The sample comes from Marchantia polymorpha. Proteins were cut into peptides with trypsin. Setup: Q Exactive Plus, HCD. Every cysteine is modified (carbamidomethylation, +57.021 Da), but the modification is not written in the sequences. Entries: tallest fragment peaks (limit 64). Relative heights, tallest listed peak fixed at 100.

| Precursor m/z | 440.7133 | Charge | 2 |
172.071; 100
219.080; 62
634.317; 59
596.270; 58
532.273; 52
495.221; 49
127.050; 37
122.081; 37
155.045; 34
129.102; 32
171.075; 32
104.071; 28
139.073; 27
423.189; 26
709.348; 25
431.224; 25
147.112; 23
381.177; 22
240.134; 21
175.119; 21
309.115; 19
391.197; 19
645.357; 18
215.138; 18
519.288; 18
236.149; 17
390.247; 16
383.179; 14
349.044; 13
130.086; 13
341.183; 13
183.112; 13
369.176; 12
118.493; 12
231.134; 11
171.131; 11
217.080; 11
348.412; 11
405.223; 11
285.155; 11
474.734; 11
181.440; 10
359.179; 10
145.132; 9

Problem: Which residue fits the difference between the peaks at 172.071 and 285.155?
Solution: Delta = 113.084; match: leucine or isoleucine (L/I) (residue mass 113.084).

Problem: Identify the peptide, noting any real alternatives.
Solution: GNLTNSM[+15.9949]K
Confidence: confident, 99%

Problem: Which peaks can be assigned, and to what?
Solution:
172.071  b(2)
596.270  y(5)
532.273  y(5)-CH4SO
495.221  y(4)
155.045  b(2)-NH3
129.102  y(1)-H2O
709.348  y(6)
431.224  y(4)-CH4SO
147.112  y(1)
381.177  y(3)
645.357  y(6)-CH4SO
130.086  y(1)-NH3
369.176  b(4)-NH3
285.155  b(3)